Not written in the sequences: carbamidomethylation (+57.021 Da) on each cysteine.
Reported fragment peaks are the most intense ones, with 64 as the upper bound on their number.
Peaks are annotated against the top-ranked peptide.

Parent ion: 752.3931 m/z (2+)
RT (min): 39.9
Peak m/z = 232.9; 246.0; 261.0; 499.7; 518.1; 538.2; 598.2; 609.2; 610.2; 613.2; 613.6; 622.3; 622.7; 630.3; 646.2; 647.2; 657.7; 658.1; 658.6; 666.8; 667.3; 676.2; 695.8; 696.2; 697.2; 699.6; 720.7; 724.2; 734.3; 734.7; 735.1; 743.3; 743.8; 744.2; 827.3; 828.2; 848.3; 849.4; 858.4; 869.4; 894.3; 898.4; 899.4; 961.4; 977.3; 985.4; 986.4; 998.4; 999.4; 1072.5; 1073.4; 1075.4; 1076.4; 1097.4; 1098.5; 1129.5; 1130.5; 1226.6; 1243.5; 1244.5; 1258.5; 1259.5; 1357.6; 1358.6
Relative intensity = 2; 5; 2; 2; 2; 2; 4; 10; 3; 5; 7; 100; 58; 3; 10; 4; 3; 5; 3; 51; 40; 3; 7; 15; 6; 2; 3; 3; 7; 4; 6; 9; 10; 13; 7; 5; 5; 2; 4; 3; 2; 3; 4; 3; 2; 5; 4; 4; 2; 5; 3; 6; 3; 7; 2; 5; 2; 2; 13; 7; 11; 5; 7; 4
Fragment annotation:
y2 +VK: 246.0
y5 +RDE: 646.2
y7 +SD: 848.3
y8 +L: 961.4
y9 +N: 1075.4
y9++: 538.2
y11 +PA: 1243.5
y11++: 622.3
y12++ +F: 696.2
b8: 858.4
b10 +RD: 1129.5
b11 +E: 1258.5
b12 +V: 1357.6
y5 M+1: 647.2
y7 M+1: 849.4
y9 M+1: 1076.4
b10 M+1: 1130.5
y11 M+1: 1244.5
b11 M+1: 1259.5
b12 M+1: 1358.6
Peptide matches:
1. IFPANLSDRDEVK - 99%
Calculated mass: 1502.7729 Da; Bond coverage: 9 of 12; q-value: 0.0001; Observed mass: 1502.772 Da; Residues the ladder does not order: P3-A4, S7-D8, R9-D10

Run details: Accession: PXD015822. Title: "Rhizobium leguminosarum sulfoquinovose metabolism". The sample derives from Rhizobium cf. leguminosarum. Sample details: material: whole cell lysate; treatment: sulfoquinovose. Peptides were generated by digestion with trypsin. Data were collected with CID fragmentation on LTQ Orbitrap Elite. Fragment tolerance: 0.5 m/z.